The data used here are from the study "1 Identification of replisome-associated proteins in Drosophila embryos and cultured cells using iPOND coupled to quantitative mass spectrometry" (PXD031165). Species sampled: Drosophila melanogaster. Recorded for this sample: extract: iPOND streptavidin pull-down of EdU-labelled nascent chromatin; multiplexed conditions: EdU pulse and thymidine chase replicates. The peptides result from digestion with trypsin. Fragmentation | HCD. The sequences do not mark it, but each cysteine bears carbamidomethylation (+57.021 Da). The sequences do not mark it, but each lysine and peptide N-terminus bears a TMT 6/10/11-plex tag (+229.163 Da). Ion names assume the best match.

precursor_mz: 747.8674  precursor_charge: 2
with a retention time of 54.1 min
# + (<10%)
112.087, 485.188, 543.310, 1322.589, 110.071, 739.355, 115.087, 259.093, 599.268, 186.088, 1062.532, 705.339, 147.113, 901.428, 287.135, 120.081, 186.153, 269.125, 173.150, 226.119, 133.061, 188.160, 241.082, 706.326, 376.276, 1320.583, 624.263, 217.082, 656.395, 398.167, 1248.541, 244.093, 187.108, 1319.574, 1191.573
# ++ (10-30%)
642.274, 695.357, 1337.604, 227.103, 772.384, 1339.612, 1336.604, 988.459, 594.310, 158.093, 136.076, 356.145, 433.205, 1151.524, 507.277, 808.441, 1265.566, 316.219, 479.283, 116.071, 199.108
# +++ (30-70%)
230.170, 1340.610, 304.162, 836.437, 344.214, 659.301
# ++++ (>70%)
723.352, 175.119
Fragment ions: 175.119 -> y_1; 304.162 -> y_2; 433.205 -> y_3; 659.301 -> y_5; 772.384 -> y_6; 901.428 -> y_7; 988.459 -> y_8; 1151.524 -> y_9; 344.214 -> b_1; 507.277 -> b_2; 594.310 -> b_3; 723.352 -> b_4; 836.437 -> b_5; 1062.532 -> b_7; 1191.573 -> b_8; 158.093 -> y_1-17; 287.135 -> y_2-17; 642.274 -> y_5-17; 705.339 -> b_4-18; 706.326 -> b_4-17; 316.219 -> a_1; 479.283 -> a_2; 695.357 -> a_4; 808.441 -> a_5; 739.355 -> p-17(2+); 199.108 -> PE-28 internal; 217.082 -> SE internal; 227.103 -> PE internal; 241.082 -> EE-18 internal; 259.093 -> EE internal; 356.145 -> PEE internal; 485.188 -> PEEE internal; 112.087 -> imm. R-17; 136.076 -> imm. Y; 230.170 -> intact tag
Potential peptides:
1. NYSEIPEEER: 99%
Formula: C61[13C]4H100N15[15N]O24; Theoretical neutral mass: 1493.7201 Da; Error: +0.1 ppm; Observed mass: 1493.720 Da; Residues the ladder does not order: P6-E7